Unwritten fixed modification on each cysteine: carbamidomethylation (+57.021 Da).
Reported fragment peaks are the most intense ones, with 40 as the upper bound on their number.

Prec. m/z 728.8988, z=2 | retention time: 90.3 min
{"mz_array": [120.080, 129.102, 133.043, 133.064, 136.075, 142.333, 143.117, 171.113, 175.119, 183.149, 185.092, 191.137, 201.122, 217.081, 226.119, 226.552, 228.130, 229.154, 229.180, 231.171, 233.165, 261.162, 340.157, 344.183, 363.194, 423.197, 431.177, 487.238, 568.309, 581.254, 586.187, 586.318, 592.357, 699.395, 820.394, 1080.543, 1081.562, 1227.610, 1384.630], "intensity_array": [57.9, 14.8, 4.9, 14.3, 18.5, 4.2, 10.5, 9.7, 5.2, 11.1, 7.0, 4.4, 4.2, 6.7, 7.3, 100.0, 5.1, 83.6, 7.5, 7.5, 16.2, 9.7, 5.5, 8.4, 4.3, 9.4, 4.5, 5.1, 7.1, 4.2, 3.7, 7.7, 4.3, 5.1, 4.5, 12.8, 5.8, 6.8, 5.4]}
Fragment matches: 229.154 y2; 344.183 y3; 171.113 b2; 228.130 b3; 586.318 b7; 699.395 b8; 568.309 b7-H2O; 143.117 a2; 431.177 int SEVD
Shortlist:
1. VAGASTVIVSEVDPL	high, 90%
Modified residues: none
Chemical formula: C64H109N15O23
Bonds covered: 6 of 14
From protein: L-threonine 3-dehydrogenase (CBS1_05695, A0ABX5QUQ6)
Residues: 188-202
Neutral mass: 1455.783 Da
Cleavage: one end was not made by the enzyme
Stretches of unproven order: V1-A2, A4-V7, V9-V12, P14-L15

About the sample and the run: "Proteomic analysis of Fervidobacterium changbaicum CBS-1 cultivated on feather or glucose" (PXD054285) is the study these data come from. Source organism: Fervidobacterium changbaicum. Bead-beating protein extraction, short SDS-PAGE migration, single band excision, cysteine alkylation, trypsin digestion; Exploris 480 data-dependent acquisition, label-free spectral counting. Conditions of this sample: strain: CBS-1; genome: CP026721. Digested with trypsin. The data come from Orbitrap Exploris 480.